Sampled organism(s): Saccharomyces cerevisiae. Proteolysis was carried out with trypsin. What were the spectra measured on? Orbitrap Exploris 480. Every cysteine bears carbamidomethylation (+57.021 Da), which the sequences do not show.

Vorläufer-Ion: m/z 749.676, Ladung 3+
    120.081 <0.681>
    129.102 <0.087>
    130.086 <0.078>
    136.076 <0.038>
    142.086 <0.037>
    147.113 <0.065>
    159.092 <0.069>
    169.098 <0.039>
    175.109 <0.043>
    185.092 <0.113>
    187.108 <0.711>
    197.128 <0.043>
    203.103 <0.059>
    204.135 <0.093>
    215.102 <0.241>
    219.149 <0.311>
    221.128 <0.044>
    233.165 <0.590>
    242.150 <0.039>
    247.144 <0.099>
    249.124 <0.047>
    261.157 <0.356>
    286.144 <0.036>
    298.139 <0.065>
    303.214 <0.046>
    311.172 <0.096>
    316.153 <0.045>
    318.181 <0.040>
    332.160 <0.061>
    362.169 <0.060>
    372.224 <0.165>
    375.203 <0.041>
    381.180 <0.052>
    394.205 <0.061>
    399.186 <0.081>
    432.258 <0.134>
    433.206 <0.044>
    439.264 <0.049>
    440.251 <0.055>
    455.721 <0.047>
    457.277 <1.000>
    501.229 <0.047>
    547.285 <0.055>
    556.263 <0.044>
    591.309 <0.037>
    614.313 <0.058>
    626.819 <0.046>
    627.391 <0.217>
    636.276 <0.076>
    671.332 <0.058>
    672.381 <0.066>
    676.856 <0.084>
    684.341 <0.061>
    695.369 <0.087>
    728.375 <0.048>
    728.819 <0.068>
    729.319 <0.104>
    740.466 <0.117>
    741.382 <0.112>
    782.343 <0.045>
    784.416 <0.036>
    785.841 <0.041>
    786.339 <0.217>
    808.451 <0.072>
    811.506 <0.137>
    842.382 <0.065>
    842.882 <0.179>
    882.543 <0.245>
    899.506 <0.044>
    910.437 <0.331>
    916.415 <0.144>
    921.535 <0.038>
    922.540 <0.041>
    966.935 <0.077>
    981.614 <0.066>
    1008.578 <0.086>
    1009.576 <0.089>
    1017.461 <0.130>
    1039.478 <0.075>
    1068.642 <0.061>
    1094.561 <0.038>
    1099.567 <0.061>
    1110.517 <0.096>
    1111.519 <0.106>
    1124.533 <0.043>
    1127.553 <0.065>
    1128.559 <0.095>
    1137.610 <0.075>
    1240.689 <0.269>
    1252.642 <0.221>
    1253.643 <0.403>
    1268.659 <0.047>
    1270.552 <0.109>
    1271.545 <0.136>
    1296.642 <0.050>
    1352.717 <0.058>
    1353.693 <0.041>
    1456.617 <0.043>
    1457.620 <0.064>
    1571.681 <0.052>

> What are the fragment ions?
m/z 187.11: a2
m/z 120.08: imm(F)
m/z 910.44: y7
m/z 215.10: b2
m/z 1271.55: y10 isotope
m/z 432.26: y3
m/z 1270.55: y10
m/z 1111.52: y9 isotope
m/z 729.32: y11++ isotope
m/z 1110.52: y9
m/z 129.10: y1-H2O
m/z 399.19: b4-H2O
m/z 130.09: y1-NH3
m/z 1039.48: y8
m/z 159.09: imm(W)
m/z 728.82: y11++
m/z 842.38: y13++
m/z 298.14: b3-H2O
m/z 147.11: y1
m/z 1457.62: y11 isotope
m/z 684.34: y5
m/z 547.29: y4
m/z 455.72: y7++
m/z 303.21: y2
m/z 316.15: b3
m/z 1456.62: y11
m/z 785.84: y12++
m/z 375.20: int FLN

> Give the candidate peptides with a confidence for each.
DVTTFLNWCAEPEHDERK (secure, 99%)

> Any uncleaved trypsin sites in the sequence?
Missed sites: 1, after R17.

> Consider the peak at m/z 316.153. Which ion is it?
m/z 316.153 is due to b3, that is, the first 3 residues (DVT), charge 1+.

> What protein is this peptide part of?
Cytochrome c1, heme protein, mitochondrial (CYT1, P07143), residues 250 to 267.

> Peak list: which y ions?
y1, y2, y3, y4, y5, y7, y8, y9, y10, y11, y12 and y13.